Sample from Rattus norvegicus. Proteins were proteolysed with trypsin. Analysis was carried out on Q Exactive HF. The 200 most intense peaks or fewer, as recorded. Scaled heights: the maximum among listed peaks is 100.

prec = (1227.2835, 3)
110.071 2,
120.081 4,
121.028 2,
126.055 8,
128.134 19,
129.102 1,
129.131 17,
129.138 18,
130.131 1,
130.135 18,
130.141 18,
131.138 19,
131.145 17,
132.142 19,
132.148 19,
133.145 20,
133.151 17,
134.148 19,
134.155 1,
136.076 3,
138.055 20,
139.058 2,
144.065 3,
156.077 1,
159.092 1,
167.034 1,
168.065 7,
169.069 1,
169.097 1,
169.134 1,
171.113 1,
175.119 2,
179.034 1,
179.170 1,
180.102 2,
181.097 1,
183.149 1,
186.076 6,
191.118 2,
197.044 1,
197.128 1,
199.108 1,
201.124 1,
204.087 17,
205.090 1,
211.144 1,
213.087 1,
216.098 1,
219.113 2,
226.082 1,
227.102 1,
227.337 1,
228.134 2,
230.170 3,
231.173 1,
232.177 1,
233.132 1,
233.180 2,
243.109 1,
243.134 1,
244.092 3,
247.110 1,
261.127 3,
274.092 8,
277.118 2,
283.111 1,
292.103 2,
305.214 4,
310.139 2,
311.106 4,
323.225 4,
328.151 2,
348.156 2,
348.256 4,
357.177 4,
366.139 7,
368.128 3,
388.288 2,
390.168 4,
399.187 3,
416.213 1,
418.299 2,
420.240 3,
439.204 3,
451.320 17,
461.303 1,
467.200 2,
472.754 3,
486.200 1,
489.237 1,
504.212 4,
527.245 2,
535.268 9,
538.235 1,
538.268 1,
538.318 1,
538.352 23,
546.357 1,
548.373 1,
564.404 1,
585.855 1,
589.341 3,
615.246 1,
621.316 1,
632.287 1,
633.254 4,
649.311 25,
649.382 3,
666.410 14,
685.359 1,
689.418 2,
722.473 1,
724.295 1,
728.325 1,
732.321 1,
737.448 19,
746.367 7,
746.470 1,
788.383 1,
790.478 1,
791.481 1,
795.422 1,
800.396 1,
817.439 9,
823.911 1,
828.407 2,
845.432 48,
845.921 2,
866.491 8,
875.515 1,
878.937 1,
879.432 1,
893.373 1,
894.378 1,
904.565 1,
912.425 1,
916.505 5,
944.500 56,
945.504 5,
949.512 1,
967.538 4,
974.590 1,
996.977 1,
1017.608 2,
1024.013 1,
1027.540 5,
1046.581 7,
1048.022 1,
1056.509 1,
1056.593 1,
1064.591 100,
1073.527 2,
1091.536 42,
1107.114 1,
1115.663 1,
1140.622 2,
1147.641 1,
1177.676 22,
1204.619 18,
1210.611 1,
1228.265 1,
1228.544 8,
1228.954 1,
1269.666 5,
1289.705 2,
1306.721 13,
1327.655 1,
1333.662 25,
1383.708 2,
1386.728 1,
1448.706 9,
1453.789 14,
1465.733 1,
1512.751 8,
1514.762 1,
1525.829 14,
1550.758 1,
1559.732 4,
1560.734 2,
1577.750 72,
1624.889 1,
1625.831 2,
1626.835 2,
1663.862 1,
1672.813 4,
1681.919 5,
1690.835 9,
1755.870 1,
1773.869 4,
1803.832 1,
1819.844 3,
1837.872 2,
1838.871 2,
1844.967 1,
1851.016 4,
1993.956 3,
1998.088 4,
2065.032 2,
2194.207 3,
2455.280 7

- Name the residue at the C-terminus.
  That is lysine (K).

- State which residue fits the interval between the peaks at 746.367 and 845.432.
  The match is valine (V): gap 99.065, residue mass 99.068.

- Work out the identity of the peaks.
  451.320 y1; 538.352 y2; 666.410 y3; 737.448 y4; 866.491 y5; 967.538 y6; 1064.591 y7; 1177.676 y8; 589.341 y8 2+; 1306.721 y9; 1453.789 y10; 420.240 b1; 535.268 b2; 649.311 b3; 746.367 b4; 845.432 b5; 944.500 b6; 1091.536 b7; 1204.619 b8; 1333.662 b9; 649.382 y3-NH3; 1046.581 y7-H2O; 632.287 b3-NH3; 828.407 b5-NH3; 1027.540 b7-CH4SO; 1073.527 b7-H2O; 1140.622 b8-CH4SO; 1269.666 b9-CH4SO; 1383.708 b10-CH4SO; 1512.751 b11-CH4SO; 1559.732 b11-NH3; 1625.831 b12-CH4SO; 1672.813 b12-NH3; 1819.844 b13-NH3; 621.316 a3; 817.439 a5; 916.505 a6; 169.134 PV-CO internal; 171.113 VA internal; 181.097 PT-H2O internal; 183.149 LP-CO internal; 191.118 AF-CO internal; 197.128 PV internal; 199.108 PT internal; 211.144 LP internal; 216.098 QS internal; 219.113 AF internal; 226.082 EN-H2O internal; 228.134 GVA internal; 233.132 M[+15.9949]L-CO internal; 243.134 LE internal; 244.092 EN internal; 247.110 VM[+15.9949] internal; 261.127 M[+15.9949]L internal; 277.118 FE internal; 283.111 M[+15.9949]Y-CO internal; 310.139 PTE-H2O internal; 311.106 M[+15.9949]Y internal; 328.151 PTE internal; 348.156 AFE internal; 357.177 LEN internal; 368.128 M[+15.9949]YG internal; 390.168 M[+15.9949]LE internal; 399.187 PTEA internal; 467.200 M[+15.9949]YGV internal; 489.237 VM[+15.9949]LE internal; 504.212 M[+15.9949]LEN internal; 527.245 PTEAQ internal; 685.359 PVVM[+15.9949]LE internal; 120.081 imm. F; 136.076 imm. Y; 305.214 tag ion; 128.134 tag reporter; 129.131 tag reporter; 129.138 tag reporter; 130.131 tag reporter; 130.135 tag reporter; 130.141 tag reporter; 131.138 tag reporter; 131.145 tag reporter; 132.142 tag reporter; 132.148 tag reporter; 133.145 tag reporter; 133.151 tag reporter; 134.148 tag reporter; 134.155 tag reporter; 945.504 b6 iso1; 1560.734 b11-NH3 iso1; 1626.835 b12-CH4SO iso1

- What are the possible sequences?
  [+304.2071]-DDNPVVM[+15.9949]LENELM[+15.9949]YGVAFELPTEAQSK[+304.2071]
Match probability: 0.99

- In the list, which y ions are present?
  y1, y2, y3, y4, y5, y6, y7, y8, y9 and y10.

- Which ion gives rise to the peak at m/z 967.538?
  Peak m/z 967.538 -> y6: the last 6 residues (TEAQSK), charge 1+.